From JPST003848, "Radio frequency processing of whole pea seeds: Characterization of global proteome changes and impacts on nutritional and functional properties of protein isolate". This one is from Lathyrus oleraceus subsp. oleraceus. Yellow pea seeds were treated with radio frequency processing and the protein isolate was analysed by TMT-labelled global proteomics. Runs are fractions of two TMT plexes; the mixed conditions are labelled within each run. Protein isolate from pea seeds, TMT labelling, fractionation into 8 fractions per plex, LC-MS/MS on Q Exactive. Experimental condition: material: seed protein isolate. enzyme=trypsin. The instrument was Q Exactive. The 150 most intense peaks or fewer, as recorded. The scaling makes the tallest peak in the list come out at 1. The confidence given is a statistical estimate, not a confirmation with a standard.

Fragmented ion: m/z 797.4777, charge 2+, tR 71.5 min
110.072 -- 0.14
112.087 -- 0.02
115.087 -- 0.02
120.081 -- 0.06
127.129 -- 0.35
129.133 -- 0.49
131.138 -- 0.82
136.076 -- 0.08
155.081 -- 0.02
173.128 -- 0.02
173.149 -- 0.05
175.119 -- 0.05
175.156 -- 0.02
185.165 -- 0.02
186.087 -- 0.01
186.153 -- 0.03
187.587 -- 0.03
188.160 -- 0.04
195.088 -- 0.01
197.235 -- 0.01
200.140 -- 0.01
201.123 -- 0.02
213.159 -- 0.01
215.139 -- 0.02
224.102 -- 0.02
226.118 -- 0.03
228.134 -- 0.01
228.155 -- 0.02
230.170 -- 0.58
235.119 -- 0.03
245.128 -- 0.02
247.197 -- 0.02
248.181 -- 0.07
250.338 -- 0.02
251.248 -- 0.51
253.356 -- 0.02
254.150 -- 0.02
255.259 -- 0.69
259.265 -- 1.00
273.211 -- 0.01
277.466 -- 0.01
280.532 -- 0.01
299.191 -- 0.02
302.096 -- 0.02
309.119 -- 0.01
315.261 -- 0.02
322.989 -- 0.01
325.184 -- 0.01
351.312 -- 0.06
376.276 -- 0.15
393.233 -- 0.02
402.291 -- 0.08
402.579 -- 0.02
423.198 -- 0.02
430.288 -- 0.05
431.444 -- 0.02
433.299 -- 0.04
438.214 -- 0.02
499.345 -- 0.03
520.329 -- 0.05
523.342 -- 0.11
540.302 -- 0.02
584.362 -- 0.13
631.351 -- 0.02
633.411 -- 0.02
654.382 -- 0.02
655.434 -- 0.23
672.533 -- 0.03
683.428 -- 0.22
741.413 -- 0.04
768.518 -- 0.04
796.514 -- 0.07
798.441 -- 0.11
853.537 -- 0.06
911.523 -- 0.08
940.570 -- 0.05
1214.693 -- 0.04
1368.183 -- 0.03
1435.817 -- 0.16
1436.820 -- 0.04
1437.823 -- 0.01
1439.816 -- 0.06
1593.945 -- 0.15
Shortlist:
- [+229.1629]-K[+72.0211]PGVIGSMFK[+229.1629] [0.75]
- another sequence or form [0.25]
Measured neutral mass: 1592.941 Da
Ions assigned: 120.08 imm F, 127.13 reporter ion, 129.13 reporter ion, 131.14 reporter ion, 230.17 cleaved tag, 376.28 y1, 402.29 a1, 430.29 b1, 499.35 a2, 523.34 y2, 584.36 b3, 654.38 y3, 655.43 a4, 683.43 b4, 741.41 y4, 853.54 b6, 911.52 y6, 940.57 b7, 1593.95 precursor